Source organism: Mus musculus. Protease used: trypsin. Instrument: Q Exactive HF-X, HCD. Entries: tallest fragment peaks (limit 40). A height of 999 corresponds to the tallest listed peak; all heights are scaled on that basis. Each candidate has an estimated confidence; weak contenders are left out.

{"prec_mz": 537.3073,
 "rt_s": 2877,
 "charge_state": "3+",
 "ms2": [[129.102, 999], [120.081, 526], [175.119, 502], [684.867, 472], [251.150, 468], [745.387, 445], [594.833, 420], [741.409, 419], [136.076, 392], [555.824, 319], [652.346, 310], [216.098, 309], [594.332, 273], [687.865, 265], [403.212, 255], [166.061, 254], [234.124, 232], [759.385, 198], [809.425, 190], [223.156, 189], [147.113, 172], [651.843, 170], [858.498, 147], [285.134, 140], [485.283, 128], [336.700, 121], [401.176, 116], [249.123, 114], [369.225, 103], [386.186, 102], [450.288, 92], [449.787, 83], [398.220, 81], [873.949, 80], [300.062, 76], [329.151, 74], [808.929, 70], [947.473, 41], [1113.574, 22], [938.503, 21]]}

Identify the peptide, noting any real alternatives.
KLEEPVLEFRPPR
Confidence: very strong

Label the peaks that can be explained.
120.08: imm F, 175.12: y1, 336.70: y5²⁺, 369.23: y3, 555.82: y9²⁺, 684.87: y11²⁺, 741.41: y12²⁺

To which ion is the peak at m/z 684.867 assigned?
m/z 684.867, ion y11²⁺, the last 11 residues (EEPVLEFRPPR), charge 2+.

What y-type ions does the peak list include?
y1, y3, y5, y9, y11 and y12.

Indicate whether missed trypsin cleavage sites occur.
After K1; 1 in total.

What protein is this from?
Zinc finger protein 532 (Znf532, Q6NXK2), residues 879 to 891; the same sequence is also encoded elsewhere (other genes: 1).